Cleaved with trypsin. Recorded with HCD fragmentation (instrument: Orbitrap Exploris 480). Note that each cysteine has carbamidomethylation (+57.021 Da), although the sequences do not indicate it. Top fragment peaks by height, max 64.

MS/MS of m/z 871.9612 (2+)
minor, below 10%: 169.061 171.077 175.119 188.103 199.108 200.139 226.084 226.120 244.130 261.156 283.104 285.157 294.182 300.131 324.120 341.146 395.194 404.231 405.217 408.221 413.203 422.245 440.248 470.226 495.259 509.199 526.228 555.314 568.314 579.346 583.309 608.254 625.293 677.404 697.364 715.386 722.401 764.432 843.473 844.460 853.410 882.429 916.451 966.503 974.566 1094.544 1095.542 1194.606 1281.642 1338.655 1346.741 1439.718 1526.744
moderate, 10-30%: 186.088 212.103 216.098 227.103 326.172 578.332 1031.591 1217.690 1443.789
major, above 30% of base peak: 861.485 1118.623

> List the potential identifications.
GQNPEVSGIPSVK[+27.9949]QFK
Confidence in the match: high

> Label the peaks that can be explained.
y(2) at 294.182, y(3) at 422.245, y(4) at 578.332, y(5) at 677.404, y(6) at 764.432, y(7) at 861.485, y(8) at 974.566, y(9) at 1031.591, y(10) at 1118.623, y(11) at 1217.690, y(12) at 1346.741, y(13) at 1443.789, y(13)^2+ at 722.401, b(2) at 186.088, b(3) at 300.131, b(5) at 526.228, b(6) at 625.293, b(9) at 882.429, y(3)-H2O at 404.231, y(3)-NH3 at 405.217, y(7)-H2O at 843.473, y(7)-NH3 at 844.460, b(2)-NH3 at 169.061, b(3)-NH3 at 283.104, b(5)-NH3 at 509.199, internal PE-CO at 199.108, internal NP at 212.103, internal VSG-H2O at 226.120, internal PE at 227.103, internal VSG at 244.130, internal K[+27.9949]Q at 285.157, internal PEV at 326.172, internal NPE at 341.146, internal PEVS at 413.203, internal PSVK[+27.9949] at 440.248, internal PEVSG at 470.226, internal PSVK[+27.9949]Q at 568.314, internal PEVSGI at 583.309

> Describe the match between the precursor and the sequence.
The calculated value is m/z 871.9572, and the resulting error is +4.6 ppm.

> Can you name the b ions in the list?
b2, b3, b5, b6 and b9.

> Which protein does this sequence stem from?
Vitellogenin (VG, Q27309), residues 1760 to 1775 (shared; other genes: 1).